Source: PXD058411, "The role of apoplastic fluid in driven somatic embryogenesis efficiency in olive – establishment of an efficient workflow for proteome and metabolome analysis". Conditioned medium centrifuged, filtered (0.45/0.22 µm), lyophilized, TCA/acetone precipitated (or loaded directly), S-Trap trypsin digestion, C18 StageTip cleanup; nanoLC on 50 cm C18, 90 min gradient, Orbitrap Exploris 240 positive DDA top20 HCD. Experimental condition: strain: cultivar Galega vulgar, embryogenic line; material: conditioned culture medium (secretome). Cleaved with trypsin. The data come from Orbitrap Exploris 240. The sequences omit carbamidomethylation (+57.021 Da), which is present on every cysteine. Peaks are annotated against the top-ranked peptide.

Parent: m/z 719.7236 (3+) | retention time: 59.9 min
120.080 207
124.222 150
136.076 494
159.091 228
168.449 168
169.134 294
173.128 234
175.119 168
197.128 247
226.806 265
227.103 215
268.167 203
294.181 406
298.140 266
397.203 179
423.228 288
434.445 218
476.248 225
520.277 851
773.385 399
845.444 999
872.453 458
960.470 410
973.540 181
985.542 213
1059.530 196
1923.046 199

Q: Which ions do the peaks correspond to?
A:
120.080: Imm-F
136.076: Imm-Y
169.134: int. PV-CO
197.128: int. PV
227.103: int. PE
294.181: y2
298.140: int. PEA
423.228: y3
476.248: b4
520.277: y4
773.385: b7
845.444: y7
872.453: b8
960.470: y8
985.542: b9
1059.530: y9

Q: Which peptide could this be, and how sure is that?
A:
#1 QLAYPEAVLLVDPVEPEFK (confidence 99%)